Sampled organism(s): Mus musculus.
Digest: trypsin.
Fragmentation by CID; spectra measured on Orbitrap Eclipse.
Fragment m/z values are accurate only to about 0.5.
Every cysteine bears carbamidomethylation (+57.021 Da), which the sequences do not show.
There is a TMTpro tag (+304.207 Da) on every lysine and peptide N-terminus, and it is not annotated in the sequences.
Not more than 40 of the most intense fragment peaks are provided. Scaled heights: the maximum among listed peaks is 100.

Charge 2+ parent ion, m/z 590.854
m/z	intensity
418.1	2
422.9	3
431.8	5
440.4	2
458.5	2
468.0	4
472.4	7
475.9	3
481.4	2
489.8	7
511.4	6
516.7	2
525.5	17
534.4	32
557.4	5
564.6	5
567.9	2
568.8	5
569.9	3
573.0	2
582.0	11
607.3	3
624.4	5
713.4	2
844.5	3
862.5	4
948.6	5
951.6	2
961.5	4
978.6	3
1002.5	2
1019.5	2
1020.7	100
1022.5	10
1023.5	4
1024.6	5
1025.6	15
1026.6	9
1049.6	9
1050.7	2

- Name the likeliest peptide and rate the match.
  YRPGTVAL - 99%

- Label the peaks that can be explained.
  525.5: b7++
582.0: prec-H2O++
1049.6: b7
557.4: y6
624.4: b2
862.5: b5-NH3
961.5: b6-NH3
607.3: b2-NH3
978.6: b6
1050.7: b7 isotope

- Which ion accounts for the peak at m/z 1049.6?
  m/z 1049.6: b7, the first 7 residues (YRPGTVA), charge 1+.